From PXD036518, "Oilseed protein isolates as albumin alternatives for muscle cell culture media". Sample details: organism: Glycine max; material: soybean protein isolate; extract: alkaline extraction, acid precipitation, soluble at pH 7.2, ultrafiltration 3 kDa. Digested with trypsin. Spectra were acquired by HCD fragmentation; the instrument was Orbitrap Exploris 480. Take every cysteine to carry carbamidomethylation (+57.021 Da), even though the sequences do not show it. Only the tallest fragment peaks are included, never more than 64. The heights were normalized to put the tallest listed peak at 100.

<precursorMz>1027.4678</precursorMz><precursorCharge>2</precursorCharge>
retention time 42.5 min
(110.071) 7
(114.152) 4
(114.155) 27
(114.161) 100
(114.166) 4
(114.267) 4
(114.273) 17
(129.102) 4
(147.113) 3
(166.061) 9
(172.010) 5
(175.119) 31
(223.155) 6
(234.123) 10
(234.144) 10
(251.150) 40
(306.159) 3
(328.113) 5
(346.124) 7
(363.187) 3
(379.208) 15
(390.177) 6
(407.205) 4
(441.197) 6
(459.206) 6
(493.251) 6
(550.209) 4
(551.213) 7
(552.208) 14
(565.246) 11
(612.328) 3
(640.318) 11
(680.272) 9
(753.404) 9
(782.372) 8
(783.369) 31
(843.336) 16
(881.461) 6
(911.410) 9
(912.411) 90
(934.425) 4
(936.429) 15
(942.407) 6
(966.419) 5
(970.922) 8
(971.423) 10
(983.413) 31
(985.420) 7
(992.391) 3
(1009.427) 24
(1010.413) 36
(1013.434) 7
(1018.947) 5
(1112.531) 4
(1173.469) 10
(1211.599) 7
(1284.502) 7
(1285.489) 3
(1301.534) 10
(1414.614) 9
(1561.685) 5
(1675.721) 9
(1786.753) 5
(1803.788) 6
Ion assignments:
m/z 110.071: immonium H
m/z 129.102: y1-18
m/z 147.113: y1
m/z 223.155: a2
m/z 234.144: y2
m/z 251.150: b2
m/z 363.187: y3
m/z 379.208: b3
m/z 390.177: QNF internal
m/z 493.251: b4
m/z 565.246: y5
m/z 612.328: a5
m/z 640.318: b5
m/z 680.272: y6
m/z 753.404: b6
m/z 843.336: y7
m/z 881.461: b7
m/z 942.407: y8
m/z 970.922: y16^2+
m/z 971.423: y16^2+ isotope
m/z 1013.434: y9
m/z 1018.947: prec-17^2+
m/z 1112.531: b9
m/z 1173.469: y10
m/z 1211.599: b10
m/z 1284.502: y11-17
m/z 1301.534: y11
m/z 1414.614: y12
m/z 1561.685: y13
m/z 1675.721: y14
m/z 1786.753: y15-17
m/z 1803.788: y15
Top candidate: LHQNFIQCAVYDSDESK
Confidence in the match: high
Not ruled out: none
Mods: only the fixed ones | Molecular formula: C88H132N24O31S | Precursor error: -0.0 ppm | Explained intensity: 34% | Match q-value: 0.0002 | Species: Glycine max | Precursor neutral mass: 2052.921 Da